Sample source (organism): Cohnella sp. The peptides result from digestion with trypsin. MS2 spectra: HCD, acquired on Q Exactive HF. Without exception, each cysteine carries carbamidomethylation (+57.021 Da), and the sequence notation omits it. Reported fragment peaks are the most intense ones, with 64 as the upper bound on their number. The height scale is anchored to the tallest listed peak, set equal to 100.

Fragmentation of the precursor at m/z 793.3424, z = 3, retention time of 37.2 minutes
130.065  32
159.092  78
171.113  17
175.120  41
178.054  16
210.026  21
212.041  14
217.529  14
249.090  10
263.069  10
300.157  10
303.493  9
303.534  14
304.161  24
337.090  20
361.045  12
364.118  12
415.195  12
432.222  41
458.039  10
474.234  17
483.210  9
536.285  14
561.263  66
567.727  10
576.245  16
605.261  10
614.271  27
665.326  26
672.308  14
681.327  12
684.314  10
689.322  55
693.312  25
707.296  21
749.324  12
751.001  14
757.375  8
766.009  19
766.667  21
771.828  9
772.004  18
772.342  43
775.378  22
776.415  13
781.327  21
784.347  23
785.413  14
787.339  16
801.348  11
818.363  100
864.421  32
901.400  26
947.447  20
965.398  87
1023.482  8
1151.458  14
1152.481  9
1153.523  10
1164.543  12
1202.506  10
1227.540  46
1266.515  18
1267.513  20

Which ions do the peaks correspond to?
- 159.09: imm(W)
- 171.11: b2
- 175.12: y1
- 249.09: internal-TM(ox)
- 263.07: internal-M(ox)D
- 300.16: b3
- 304.16: y2
- 364.12: internal-TM(ox)D
- 415.20: y3-NH3
- 432.22: y3
- 474.23: b10-H2O 2+
- 483.21: y7 2+
- 536.29: b5
- 561.26: y4
- 567.73: y8-NH3 2+
- 576.25: y8 2+
- 605.26: b12-H2O 2+
- 614.27: b12 2+
- 665.33: b6
- 689.32: y5
- 771.83: b14-H2O 2+
- 772.00: parent-CH4SO 3+
- 772.34: parent-CH4SO 3+ isotope
- 775.38: b8-H2O
- 787.34: parent-H2O 3+
- 801.35: y6-NH3
- 818.36: y6
- 864.42: b9
- 901.40: y7-CH4SO
- 947.45: b10-H2O
- 965.40: y7
- 1202.51: y9-CH4SO
- 1227.54: b12
- 1266.52: y9
- 1267.51: y9 isotope

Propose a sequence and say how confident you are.
IGEVHEGAATM(ox)DWM(ox)EQEQER, probability 99%

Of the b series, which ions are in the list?
b2, b3, b5, b6, b9 and b12.

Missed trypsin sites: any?
No.

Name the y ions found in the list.
y1, y2, y3, y4, y5, y6, y7, y8 and y9.